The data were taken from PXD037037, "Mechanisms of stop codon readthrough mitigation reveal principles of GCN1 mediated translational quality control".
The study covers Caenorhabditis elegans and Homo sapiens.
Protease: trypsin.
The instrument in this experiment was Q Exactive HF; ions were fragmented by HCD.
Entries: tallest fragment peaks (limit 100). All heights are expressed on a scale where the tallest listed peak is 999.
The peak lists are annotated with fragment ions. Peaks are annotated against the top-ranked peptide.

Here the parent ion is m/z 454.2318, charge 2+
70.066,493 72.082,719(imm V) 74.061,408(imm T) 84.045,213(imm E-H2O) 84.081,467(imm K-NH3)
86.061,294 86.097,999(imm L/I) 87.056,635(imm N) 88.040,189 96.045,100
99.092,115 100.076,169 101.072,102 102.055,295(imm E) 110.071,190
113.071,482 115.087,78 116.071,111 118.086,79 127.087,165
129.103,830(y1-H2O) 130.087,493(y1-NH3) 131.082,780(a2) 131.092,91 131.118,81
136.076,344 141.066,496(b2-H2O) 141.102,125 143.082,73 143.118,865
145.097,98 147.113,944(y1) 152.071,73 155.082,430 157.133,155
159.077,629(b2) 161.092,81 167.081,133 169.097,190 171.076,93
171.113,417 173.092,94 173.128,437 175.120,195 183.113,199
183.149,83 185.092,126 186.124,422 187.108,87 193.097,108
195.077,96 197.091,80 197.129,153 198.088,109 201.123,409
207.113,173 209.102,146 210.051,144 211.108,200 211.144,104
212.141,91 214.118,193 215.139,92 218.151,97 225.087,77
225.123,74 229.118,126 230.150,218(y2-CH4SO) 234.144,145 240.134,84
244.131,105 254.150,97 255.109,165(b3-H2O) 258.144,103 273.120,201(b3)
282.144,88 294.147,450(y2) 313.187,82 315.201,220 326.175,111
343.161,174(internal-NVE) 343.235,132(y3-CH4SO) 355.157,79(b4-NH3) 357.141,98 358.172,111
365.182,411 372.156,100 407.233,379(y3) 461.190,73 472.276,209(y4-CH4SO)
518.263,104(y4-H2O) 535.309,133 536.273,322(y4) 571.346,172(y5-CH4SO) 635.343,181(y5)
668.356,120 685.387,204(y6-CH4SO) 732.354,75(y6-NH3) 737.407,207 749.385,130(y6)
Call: GTNVELM[Oxidation]K, probability 99%
Modifications: oxidation on M7; Calculated monoisotopic mass: 906.4481 Da; Matched intensity: 48%; Cleavages seen: 6 of 7; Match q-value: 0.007; From protein: Putative phospholipase B-like 2 (F09B12.3, O62146); Species: Caenorhabditis elegans; Measured neutral mass: 906.449 Da; Order not fixed by the main ion series: G1-T2